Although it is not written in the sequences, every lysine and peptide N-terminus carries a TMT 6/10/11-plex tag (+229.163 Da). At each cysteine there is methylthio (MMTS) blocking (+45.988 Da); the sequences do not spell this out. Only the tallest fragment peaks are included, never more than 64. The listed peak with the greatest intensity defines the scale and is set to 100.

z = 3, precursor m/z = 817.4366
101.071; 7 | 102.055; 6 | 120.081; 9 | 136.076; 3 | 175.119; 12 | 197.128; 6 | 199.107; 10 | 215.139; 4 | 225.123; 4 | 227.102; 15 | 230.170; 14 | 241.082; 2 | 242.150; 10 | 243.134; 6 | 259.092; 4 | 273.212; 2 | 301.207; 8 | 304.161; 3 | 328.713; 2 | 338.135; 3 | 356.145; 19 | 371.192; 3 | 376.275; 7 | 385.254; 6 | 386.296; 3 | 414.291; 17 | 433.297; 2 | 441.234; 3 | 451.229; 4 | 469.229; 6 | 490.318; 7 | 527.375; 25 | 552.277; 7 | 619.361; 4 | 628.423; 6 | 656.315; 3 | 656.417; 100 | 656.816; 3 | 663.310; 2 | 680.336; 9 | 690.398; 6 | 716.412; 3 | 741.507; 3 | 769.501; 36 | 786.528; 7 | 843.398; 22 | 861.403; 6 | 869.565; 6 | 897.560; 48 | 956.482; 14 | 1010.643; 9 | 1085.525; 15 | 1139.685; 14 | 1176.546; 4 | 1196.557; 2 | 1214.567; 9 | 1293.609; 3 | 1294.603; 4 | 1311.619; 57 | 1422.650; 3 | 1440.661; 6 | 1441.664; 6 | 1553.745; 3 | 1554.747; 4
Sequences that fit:
1. ALLELQLEPEELYQTFQ(deam)R (confidence 0.50)
2. ALLELQLEPEEIYQTFQ(deam)R (confidence 0.50)
I/L variants: identical fragment masses.
Measured neutral mass: 2449.288 Da
Peak identities for the leading candidate:
101.071	immonium Q
102.055	immonium E
120.081	immonium F
136.076	immonium Y
175.119	y1+
199.107	internal-EP-CO
215.139	internal-LE-CO
225.123	internal-LE-H2O
227.102	internal-EP
230.170	whole tag
241.082	internal-EE-H2O
242.150	internal-LQ
243.134	internal-LE
259.092	internal-EE
273.212	a1+
301.207	b1+
304.161	y2+
338.135	internal-EPE-H2O
356.145	internal-EPE
371.192	internal-ELQ
386.296	a2+
414.291	b2+
451.229	y3+
469.229	internal-LEPE
527.375	b3+
552.277	y4+
628.423	a4+
656.315	y10++
656.417	b4+
656.816	y10++ isotope
663.310	y5-NH3+
680.336	y5+
741.507	a5+
769.501	b5+
843.398	y6+
869.565	a6+
897.560	b6+
956.482	y7+
1010.643	b7+
1085.525	y8+
1139.685	b8+
1196.557	y9-H2O+
1214.567	y9+
1293.609	y10-H2O+
1294.603	y10-NH3+
1311.619	y10+
1422.650	y11-H2O+
1440.661	y11+
1441.664	y11+ isotope
1553.745	y12+
1554.747	y12+ isotope

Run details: organism=Mus musculus. Experimental condition: strain: C57BL/6J; material: quadriceps muscle; extract: TiO2 phosphopeptide enrichment (acetyl-lysine flow-through); sex: female; mixed groups: young, aged, aged + Corylin, pooled reference. The protease used was trypsin. Recorded on Orbitrap Fusion Lumos.